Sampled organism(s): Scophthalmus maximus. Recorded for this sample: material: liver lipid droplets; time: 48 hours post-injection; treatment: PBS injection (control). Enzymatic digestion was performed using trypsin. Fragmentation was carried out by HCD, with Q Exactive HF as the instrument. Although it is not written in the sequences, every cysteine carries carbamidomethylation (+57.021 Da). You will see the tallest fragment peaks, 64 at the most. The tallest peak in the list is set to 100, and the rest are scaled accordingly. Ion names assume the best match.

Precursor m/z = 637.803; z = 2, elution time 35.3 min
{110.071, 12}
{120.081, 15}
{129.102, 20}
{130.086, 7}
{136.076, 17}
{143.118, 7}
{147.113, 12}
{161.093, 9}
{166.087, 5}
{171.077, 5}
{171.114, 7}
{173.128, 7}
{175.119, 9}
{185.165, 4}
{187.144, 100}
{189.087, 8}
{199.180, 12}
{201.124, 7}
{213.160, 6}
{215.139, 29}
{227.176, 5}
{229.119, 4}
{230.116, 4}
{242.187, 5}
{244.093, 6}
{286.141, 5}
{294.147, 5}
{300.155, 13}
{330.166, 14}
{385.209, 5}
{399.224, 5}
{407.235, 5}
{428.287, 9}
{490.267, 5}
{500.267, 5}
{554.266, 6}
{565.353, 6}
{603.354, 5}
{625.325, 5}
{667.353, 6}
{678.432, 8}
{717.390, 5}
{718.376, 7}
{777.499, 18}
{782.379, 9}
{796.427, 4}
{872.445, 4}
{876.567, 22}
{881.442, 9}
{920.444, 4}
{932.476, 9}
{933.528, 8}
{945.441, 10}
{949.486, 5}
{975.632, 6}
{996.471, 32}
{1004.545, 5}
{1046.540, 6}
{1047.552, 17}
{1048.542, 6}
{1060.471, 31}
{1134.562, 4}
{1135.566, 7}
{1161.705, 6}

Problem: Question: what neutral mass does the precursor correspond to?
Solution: Neutral mass: 1273.591 Da; formula: (m/z − 1.00728) × 2.

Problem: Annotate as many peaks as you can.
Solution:
129.102 → y1-H2O
130.086 → y1-NH3
136.076 → Y immonium
147.113 → y1
187.144 → a2
215.139 → b2
294.147 → y2
330.166 → b3
407.235 → y3
490.267 → y4-CH4SO
554.266 → y4
603.354 → y5-CH4SO
667.353 → y5
718.376 → y6-CH4SO
782.379 → y6
881.442 → y7-CH4SO
945.441 → y7
996.471 → y8-CH4SO
1060.471 → y8

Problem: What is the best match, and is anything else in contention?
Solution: TLDYDIM[+15.9949]LM[+15.9949]K
Assignment confidence: secure